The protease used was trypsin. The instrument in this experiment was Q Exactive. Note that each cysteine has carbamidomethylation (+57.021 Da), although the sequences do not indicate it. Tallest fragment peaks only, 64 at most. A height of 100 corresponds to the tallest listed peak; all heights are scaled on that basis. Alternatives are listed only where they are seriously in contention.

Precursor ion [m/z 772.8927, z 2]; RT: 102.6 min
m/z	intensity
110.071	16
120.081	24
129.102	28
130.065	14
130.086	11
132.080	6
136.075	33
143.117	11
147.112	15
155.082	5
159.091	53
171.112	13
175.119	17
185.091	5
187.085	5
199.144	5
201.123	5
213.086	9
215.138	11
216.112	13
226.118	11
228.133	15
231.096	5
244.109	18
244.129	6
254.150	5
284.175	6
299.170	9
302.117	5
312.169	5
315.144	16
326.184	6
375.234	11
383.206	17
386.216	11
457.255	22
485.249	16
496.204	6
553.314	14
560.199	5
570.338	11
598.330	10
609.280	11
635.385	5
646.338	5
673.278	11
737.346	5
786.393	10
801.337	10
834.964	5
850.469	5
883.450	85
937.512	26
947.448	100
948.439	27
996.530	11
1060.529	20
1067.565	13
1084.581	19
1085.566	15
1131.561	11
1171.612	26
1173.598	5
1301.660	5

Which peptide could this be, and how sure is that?
GLGWALPGM[Oxidation]EELQK
Probability: 99%
Could also be: none

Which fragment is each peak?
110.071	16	n/a
120.081	24	n/a
129.102	28	y(1)-H2O
130.065	14	n/a
130.086	11	y(1)-NH3
132.080	6	n/a
136.075	33	n/a
143.117	11	a(2)
147.112	15	y(1)
155.082	5	n/a
159.091	53	immonium W
171.112	13	b(2)
175.119	17	n/a
185.091	5	n/a
187.085	5	n/a
199.144	5	n/a
201.123	5	n/a
213.086	9	n/a
215.138	11	n/a
216.112	13	n/a
226.118	11	n/a
228.133	15	b(3)
231.096	5	n/a
244.109	18	n/a
244.129	6	n/a
254.150	5	n/a
284.175	6	n/a
299.170	9	n/a
302.117	5	internal-PGM[Oxidation]
312.169	5	n/a
315.144	16	internal-GWA
326.184	6	n/a
375.234	11	n/a
383.206	17	n/a
386.216	11	n/a
457.255	22	a(5)
485.249	16	b(5)
496.204	6	n/a
553.314	14	n/a
560.199	5	internal-PGM[Oxidation]EE
570.338	11	a(6)
598.330	10	b(6)
609.280	11	n/a
635.385	5	n/a
646.338	5	y(5)
673.278	11	n/a
737.346	5	n/a
786.393	10	y(7)-CH4SO
801.337	10	n/a
834.964	5	n/a
850.469	5	n/a
883.450	85	y(8)-CH4SO
937.512	26	n/a
947.448	100	y(8)
948.439	27	n/a
996.530	11	y(9)-CH4SO
1060.529	20	y(9)
1067.565	13	y(10)-CH4SO
1084.581	19	n/a
1085.566	15	n/a
1131.561	11	y(10)
1171.612	26	n/a
1173.598	5	n/a
1301.660	5	n/a
Probably mixed in: AATESFSSQFLSLR, charge 2, m/z 772.39; its peaks: y(1) 175.119, b(3) 244.129, y(3) 375.234, y(5) 635.385, y(7) 850.469, y(8) 937.512, y(9) 1084.581, y(10) 1171.612